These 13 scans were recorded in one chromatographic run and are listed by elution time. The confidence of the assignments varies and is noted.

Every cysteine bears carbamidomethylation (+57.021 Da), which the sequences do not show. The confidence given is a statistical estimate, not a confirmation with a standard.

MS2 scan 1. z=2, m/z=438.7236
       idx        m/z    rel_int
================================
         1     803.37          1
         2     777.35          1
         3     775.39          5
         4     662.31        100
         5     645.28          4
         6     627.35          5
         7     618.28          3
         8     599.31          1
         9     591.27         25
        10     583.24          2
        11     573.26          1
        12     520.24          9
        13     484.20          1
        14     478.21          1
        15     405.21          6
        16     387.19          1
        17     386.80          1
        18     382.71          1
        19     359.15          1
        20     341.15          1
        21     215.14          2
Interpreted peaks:
405.21	y3
520.24	y4
591.27	y5
662.31	y6
775.39	y7
215.14	b2
573.26	y5-H2O
645.28	y6-NH3
359.15	int(AADT)
Top hit: TLAADTER
Estimated confidence: 99%
Cleavage: one end was not made by the enzyme

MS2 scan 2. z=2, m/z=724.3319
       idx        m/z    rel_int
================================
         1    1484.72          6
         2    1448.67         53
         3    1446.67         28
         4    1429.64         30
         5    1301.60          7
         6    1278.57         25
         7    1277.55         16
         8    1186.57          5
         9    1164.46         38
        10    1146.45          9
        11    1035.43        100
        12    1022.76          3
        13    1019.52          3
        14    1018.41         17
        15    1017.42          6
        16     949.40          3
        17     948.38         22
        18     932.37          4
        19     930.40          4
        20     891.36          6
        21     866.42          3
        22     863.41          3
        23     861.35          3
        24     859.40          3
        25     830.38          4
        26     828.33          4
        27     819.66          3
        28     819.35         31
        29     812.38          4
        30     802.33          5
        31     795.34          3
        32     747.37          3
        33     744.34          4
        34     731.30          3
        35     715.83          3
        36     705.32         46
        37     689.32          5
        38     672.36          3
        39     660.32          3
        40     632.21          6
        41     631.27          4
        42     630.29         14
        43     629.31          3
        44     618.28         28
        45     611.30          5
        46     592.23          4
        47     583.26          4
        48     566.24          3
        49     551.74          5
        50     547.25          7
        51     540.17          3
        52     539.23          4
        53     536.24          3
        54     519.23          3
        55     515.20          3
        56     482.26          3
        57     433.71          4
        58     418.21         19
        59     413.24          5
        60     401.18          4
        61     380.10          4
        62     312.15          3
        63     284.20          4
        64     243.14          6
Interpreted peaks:
418.21	y3
547.25	y4
618.28	y5
705.32	y6
819.35	y7
948.38	y8
1035.43	y9
1164.46	y10
1277.55	y11
284.20	b3
413.24	b4
629.31	b6
830.38	b8
1186.57	b11
1301.60	b12
401.18	y3-NH3
802.33	y7-NH3
930.40	y8-H2O
1017.42	y9-H2O
1018.41	y9-NH3
1146.45	y10-H2O
482.26	b5-H2O
611.30	b6-H2O
812.38	b8-H2O
715.83	precursor-NH3++
Top hit: AVIESENSAERDQ
Estimated confidence: 99%
Cleavage: one end was not made by the enzyme

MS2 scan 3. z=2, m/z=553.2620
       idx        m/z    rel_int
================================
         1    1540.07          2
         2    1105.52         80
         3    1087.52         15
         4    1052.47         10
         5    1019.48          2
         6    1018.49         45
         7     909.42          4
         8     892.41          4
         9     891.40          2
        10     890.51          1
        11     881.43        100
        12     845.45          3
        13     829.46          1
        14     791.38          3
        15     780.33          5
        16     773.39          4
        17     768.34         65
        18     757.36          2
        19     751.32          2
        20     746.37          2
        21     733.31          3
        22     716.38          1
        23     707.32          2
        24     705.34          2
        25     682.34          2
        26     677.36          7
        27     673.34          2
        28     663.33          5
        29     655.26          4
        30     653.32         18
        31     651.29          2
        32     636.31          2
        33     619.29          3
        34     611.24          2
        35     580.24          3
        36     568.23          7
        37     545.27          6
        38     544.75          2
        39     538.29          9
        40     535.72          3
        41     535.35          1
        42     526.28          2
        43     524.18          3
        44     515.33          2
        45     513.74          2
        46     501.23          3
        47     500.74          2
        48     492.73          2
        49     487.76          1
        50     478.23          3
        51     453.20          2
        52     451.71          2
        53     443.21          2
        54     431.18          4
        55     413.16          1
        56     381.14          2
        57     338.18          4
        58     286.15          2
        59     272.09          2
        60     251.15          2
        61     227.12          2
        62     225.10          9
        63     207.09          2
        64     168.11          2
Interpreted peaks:
538.29	y4
653.32	y5
881.43	y7
1018.49	y8
225.10	b2
338.18	b3
453.20	b4
568.23	b5
655.26	b6
768.34	b7
751.32	y6-NH3
500.74	y8-H2O++
207.09	b2-H2O
544.75	precursor-NH3++
1105.52	precursor
251.15	int(HL)
431.18	int(LDDS)
Top hit: SHLDDSLYR
Estimated confidence: 99%
Cleavage: one end was not made by the enzyme

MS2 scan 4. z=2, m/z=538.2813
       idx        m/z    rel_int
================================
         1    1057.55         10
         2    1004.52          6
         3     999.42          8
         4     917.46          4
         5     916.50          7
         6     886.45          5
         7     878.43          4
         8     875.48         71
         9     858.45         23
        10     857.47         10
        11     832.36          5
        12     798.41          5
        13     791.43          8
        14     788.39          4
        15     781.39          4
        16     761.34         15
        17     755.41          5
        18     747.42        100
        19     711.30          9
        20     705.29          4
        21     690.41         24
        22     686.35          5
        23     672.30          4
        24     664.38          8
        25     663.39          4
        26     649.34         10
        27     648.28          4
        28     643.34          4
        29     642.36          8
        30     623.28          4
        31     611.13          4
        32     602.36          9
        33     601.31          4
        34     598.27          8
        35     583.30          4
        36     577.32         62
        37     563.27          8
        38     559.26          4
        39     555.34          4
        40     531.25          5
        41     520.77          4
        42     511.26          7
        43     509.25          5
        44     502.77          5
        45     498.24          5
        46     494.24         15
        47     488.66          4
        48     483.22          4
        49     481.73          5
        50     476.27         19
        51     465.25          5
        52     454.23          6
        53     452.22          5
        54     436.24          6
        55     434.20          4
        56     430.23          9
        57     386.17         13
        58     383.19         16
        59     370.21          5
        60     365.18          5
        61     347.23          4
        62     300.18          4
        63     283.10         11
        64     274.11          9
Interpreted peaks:
347.23	y3
476.27	y4
577.32	y5
690.41	y6
747.42	y7
875.48	y8
1004.52	y9
502.77	y9++
386.17	b4
857.47	y8-H2O
858.45	y8-NH3
Top hit: AEQGITELSK
Estimated confidence: 99%
Cleavage: one end was not made by the enzyme

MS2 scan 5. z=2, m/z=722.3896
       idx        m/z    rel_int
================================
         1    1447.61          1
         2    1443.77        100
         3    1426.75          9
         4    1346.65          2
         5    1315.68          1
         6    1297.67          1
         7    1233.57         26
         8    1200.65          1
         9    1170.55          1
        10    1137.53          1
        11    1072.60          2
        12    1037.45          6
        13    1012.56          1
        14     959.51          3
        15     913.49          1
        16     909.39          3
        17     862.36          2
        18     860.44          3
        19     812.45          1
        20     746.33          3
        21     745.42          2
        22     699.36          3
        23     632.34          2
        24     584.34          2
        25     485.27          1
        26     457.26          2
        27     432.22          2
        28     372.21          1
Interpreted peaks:
432.22	y4
632.34	y6
745.42	y7
860.44	y8
959.51	y9
1072.60	y10
1200.65	y11
1315.68	y12
485.27	b4
584.34	b5
699.36	b6
812.45	b7
913.49	b8
1012.56	b9
1297.67	b12
1443.77	precursor
Top hit: KDQIVDLTVGNNK
Estimated confidence: 99%
Species: Homo sapiens
Cleavage: one end was not made by the enzyme

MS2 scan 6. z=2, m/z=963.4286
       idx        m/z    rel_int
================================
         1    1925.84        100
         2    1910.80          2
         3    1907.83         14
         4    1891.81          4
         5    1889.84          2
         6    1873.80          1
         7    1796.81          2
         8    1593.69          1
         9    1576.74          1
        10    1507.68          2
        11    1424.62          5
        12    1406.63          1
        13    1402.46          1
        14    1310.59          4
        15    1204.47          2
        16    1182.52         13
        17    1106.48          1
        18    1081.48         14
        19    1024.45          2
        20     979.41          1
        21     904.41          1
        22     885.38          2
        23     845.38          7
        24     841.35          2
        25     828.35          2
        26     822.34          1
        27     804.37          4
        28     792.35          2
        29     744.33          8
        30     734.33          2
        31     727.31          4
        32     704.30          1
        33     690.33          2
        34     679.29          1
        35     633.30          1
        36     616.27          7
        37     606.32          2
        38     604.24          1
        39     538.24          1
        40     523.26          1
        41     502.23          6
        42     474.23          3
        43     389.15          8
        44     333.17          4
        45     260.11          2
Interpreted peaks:
333.17	y3
690.33	y6
804.37	y7
1024.45	y9
1081.48	y10
1182.52	y11
1424.62	y13
260.11	b2
389.15	b3
502.23	b4
616.27	b5
744.33	b6
845.38	b7
1593.69	b14
704.30	y13-NH3++
727.31	b6-NH3
828.35	b7-NH3
885.38	b8-NH3
474.23	a4
1925.84	precursor
Top hit: MQEINQTGGYNDEIEGK
Estimated confidence: 99%
Cleavage: one end was not made by the enzyme

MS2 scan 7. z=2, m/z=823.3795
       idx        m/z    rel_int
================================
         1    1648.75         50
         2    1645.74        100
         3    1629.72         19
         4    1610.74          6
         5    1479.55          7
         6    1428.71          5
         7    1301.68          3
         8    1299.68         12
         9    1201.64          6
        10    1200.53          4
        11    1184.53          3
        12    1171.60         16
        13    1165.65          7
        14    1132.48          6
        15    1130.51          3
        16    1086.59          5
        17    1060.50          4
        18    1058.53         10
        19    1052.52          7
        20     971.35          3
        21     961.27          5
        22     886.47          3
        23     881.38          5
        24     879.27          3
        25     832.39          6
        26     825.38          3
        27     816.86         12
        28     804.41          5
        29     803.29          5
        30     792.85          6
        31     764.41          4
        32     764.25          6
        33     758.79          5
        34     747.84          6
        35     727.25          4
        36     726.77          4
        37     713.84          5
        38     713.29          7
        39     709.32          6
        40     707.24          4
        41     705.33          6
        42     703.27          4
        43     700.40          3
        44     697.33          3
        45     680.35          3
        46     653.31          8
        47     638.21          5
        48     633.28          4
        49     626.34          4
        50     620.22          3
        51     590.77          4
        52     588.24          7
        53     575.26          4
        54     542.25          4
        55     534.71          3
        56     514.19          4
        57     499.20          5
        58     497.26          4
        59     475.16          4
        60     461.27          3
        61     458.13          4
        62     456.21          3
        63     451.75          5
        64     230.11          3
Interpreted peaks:
700.40	y6
1058.53	y9
1171.60	y10
1299.68	y11
1428.71	y12
475.16	b4
588.24	b5
703.27	b6
458.13	b4-NH3
Top hit: CGEQLDENGQNLIR
Estimated confidence: 85%
Could also be: none of these [15%]
Cleavage: one end was not made by the enzyme

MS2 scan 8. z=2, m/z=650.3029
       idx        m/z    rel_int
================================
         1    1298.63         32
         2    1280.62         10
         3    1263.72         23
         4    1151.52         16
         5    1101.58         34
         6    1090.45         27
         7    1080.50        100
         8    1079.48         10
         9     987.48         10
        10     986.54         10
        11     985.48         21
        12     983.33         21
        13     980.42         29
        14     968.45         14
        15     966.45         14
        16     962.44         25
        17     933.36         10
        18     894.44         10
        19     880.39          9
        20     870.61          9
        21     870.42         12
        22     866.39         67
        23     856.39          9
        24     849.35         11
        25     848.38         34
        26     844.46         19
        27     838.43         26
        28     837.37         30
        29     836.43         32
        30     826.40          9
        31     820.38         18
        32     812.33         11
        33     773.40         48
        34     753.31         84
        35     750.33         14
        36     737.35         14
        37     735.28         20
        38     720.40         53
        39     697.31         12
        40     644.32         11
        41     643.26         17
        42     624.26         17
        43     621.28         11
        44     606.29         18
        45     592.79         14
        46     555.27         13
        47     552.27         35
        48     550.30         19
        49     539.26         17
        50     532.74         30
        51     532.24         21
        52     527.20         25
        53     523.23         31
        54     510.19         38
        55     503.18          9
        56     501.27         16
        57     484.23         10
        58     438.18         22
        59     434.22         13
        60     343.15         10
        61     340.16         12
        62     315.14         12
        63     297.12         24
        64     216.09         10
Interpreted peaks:
434.22	y4
773.40	y7
985.48	y9
624.26	b6
753.31	b7
866.39	b8
980.42	b9
870.42	y8-H2O
968.45	y9-NH3
297.12	b3-H2O
510.19	b5-NH3
735.28	b7-H2O
848.38	b8-H2O
849.35	b8-NH3
Top hit: QGEPDPELNTSL
Estimated confidence: 99%
Cleavage: one end was not made by the enzyme

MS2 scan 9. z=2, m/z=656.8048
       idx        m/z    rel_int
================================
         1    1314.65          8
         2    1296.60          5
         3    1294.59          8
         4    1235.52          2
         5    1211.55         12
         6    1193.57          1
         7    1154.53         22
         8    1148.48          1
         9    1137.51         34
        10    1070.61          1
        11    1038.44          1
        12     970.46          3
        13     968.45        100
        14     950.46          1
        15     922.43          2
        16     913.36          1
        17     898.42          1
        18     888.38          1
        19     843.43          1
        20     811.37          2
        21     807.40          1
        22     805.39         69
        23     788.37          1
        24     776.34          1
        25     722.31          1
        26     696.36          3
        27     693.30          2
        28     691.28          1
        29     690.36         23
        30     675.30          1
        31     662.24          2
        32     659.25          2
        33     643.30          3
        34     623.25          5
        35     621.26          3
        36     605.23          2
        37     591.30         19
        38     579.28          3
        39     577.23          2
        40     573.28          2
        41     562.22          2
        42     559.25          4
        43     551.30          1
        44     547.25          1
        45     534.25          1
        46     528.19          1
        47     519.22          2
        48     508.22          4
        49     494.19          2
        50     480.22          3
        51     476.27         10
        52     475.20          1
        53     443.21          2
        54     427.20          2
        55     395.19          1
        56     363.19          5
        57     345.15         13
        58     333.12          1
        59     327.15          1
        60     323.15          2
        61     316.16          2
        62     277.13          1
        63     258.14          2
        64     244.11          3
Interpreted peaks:
363.19	y3
476.27	y4
591.30	y5
690.36	y6
805.39	y7
968.45	y8
1154.53	y9
1211.55	y10
345.15	b3
508.22	b4
623.25	b5
722.31	b6
258.14	y2-H2O
573.28	y5-H2O
788.37	y7-NH3
1137.51	y9-NH3
327.15	b3-H2O
605.23	b5-H2O
1148.48	b10-H2O
480.22	a4
244.11	int(GW)
443.21	int(DVDL)
Top hit: TGWYDVDLSEK
Estimated confidence: 99%
Cleavage: one end was not made by the enzyme

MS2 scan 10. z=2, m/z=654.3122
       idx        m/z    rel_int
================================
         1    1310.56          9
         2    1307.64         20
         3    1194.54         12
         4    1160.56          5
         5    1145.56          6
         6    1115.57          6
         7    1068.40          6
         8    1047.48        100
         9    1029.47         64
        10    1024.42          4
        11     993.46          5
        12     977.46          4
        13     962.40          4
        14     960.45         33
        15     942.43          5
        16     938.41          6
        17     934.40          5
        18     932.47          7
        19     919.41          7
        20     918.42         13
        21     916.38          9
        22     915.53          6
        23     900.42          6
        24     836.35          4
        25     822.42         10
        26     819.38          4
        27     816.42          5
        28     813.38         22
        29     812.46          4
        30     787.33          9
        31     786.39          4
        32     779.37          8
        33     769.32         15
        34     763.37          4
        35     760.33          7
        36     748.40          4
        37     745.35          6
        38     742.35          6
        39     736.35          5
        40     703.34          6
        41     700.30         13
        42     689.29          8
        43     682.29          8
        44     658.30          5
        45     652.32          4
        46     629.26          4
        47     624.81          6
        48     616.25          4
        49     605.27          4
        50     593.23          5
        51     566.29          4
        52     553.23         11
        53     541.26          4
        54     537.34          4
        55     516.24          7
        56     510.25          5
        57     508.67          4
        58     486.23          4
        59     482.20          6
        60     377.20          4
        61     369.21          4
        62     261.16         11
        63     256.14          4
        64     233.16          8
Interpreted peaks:
566.29	y5
703.34	y6
918.42	y8
1194.54	y10
261.16	b2
742.35	b6
813.38	b7
960.45	b8
1047.48	b9
1160.56	b10
900.42	y8-H2O
942.43	b8-H2O
1029.47	b9-H2O
233.16	a2
482.20	int(ETNH)
Top hit: IFETNHAFSIE
Estimated confidence: 99%
Cleavage: one end was not made by the enzyme

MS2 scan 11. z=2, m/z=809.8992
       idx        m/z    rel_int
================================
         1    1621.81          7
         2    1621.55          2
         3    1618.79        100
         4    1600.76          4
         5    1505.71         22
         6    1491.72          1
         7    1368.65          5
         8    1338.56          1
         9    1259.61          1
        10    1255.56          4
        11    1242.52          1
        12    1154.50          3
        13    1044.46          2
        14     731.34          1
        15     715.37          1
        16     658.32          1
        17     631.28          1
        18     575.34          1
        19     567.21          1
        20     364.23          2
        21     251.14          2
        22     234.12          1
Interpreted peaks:
575.34	y5
1154.50	y10
1255.56	y11
1368.65	y12
1505.71	y13
364.23	b3
1044.46	b9
1242.52	b11-H2O
1618.79	precursor
Top hit: IHLTDDSFDTDVLK
Estimated confidence: 90%
Cleavage: one end was not made by the enzyme

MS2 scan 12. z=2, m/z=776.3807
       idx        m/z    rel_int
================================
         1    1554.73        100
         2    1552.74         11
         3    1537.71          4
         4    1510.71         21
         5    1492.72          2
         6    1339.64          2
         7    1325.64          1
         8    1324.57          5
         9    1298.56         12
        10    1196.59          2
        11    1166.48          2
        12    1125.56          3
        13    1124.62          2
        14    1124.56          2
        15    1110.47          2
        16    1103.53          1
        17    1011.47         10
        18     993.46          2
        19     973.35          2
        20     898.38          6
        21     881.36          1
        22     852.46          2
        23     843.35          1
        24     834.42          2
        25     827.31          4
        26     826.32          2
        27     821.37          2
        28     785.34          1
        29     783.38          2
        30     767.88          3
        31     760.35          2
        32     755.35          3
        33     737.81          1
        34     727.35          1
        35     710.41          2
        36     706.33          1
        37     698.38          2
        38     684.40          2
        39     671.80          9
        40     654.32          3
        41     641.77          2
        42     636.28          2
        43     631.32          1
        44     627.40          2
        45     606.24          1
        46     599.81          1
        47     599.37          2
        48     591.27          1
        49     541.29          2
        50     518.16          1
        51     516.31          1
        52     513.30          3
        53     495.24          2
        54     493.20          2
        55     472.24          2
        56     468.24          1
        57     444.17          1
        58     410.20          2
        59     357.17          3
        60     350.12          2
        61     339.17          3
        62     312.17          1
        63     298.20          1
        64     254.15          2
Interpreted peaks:
654.32	y6
898.38	y8
1011.47	y9
1124.56	y10
357.17	b3
541.29	b5
1325.64	b12
881.36	y8-NH3
993.46	y9-H2O
339.17	b3-H2O
410.20	b4-H2O
513.30	a5
767.88	precursor-NH3++
Top hit: ENLALLDEVEQAAH
Estimated confidence: 90%
Cleavage: one end was not made by the enzyme

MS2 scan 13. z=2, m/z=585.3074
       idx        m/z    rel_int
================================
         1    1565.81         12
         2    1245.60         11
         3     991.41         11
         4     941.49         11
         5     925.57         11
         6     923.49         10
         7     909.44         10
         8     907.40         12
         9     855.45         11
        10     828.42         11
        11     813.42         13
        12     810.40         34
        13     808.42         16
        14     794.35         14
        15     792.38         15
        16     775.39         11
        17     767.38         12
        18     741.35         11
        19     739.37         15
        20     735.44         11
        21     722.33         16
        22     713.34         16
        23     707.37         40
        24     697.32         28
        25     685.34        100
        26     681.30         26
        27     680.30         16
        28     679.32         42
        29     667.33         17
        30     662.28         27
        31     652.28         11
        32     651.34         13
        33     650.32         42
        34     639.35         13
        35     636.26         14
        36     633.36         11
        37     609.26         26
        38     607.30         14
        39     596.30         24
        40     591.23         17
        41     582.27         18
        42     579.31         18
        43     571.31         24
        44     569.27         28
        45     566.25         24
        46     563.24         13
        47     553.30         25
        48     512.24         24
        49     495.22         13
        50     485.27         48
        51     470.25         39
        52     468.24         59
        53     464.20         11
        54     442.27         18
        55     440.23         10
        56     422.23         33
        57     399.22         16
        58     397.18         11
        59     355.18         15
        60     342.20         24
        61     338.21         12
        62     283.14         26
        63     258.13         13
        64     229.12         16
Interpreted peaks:
485.27	y5
828.42	y9
941.49	y10
229.12	b2
342.20	b3
399.22	b4
571.31	b6
685.34	b7
468.24	y5-NH3
810.40	y9-H2O
923.49	y10-H2O
553.30	b6-H2O
667.33	b7-H2O
283.14	int(NPA)
397.18	int(NPAN)
Top hit: DLLGATNPANAL
Estimated confidence: 80%
Could also be: none of these [20%]

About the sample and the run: The digesting enzyme was trypsin. Run on timsTOF Pro.